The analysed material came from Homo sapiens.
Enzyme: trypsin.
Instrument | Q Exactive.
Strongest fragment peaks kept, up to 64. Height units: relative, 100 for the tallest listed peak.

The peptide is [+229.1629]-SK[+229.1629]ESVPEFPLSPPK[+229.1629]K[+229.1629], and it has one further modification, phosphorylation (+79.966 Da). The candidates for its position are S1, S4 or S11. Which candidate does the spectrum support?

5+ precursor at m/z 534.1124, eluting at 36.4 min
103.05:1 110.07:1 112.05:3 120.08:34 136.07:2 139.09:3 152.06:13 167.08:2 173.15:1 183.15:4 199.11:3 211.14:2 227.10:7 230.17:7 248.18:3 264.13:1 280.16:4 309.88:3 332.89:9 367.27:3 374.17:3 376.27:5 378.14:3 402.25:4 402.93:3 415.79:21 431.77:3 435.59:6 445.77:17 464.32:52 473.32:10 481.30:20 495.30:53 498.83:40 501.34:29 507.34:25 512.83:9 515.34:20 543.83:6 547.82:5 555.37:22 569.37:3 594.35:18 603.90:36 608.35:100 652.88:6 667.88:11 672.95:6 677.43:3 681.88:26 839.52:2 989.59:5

The site that agrees with b5++ at 495.30, b7++ at 608.35 and b8++ at 681.88 is S11 and not S4. Placement on S11 fits b5++ at 495.30, b7++ at 608.35 and b8++ at 681.88; placement on S1 does not. The location is S11: [+229.1629]-SK[+229.1629]ESVPEFPLS[+79.9663]PPK[+229.1629]K[+229.1629].

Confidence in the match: confident
What each peak is:
immonium F	120.08
internal PL-CO	183.15
internal PE-CO	199.11
internal PL	211.14
internal PE	227.10
tag ion	230.17
y4+++	309.88
y2++	367.27
internal PEF	374.17
y1	376.27
internal PLS[+79.9663]	378.14
b3++	402.25
y3++	415.79
y7+++	435.59
b4++	445.77
y4++	464.32
b5++	495.30
y5-H3PO4++	498.83
b6++	543.83
y5++	547.82
y6-H3PO4++	555.37
y7-H3PO4++	603.90
b7++	608.35
y7++	652.88
y8-H3PO4++	677.43
b8++	681.88
b5	989.59